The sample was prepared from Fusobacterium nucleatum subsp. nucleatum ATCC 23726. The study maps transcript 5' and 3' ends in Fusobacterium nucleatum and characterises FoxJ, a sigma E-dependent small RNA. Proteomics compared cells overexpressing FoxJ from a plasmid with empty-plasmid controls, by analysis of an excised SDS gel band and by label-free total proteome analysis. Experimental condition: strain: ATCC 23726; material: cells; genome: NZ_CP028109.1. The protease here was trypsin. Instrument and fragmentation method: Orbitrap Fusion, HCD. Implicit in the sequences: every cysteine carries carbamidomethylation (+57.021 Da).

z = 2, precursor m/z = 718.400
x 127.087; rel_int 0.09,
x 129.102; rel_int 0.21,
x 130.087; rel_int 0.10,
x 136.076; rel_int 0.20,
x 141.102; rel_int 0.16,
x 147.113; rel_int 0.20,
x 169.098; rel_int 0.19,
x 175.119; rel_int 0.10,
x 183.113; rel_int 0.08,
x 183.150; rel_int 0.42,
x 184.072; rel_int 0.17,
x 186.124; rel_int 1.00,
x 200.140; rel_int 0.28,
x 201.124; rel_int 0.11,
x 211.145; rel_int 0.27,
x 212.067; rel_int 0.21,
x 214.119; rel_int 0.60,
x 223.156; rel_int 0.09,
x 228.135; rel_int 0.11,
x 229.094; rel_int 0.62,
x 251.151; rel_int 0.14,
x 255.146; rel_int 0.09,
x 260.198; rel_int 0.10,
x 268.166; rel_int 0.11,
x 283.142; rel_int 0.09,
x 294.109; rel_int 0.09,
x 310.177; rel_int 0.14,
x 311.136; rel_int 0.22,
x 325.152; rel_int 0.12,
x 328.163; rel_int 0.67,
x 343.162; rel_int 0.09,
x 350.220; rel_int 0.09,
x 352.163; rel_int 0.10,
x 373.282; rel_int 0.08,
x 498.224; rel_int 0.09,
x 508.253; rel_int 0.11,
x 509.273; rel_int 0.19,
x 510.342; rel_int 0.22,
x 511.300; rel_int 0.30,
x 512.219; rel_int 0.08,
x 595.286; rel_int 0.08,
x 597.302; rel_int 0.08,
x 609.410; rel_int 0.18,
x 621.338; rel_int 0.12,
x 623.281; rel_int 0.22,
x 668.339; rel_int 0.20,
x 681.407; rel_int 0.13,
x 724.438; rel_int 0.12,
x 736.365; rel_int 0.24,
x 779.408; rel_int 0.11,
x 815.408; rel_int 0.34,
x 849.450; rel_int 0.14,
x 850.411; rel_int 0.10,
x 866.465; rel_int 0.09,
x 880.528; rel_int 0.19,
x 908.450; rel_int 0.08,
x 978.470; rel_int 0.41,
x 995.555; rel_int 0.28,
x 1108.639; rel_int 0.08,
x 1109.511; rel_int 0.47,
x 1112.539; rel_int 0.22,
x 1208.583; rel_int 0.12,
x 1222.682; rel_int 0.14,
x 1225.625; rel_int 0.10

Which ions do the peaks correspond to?
a2 = 186.124; b3 = 328.163; b2 = 214.119; y9 = 995.555; y4 = 510.342; b3-NH3 = 311.136; y1-H2O = 129.102; y1 = 147.113; y8 = 880.528; y5 = 609.410; y11 = 1222.682; y6 = 724.438; internal-DVH = 352.163; y1-NH3 = 130.087; y2 = 260.198; internal-VHI = 350.220; internal-NID = 343.162; b9-H2O = 908.450; b6-H2O = 595.286; y3 = 373.282; y10 = 1108.639

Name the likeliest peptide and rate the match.
NVNIDGVDVHILK - 0.99
Probably mixed in: NNVMYFATYTGR (2+), giving y1 = 175.119; b2 = 229.094; y5 = 597.302; y6 = 668.339; y7 = 815.408; y8 = 978.470; y9 = 1109.511; y10 = 1208.583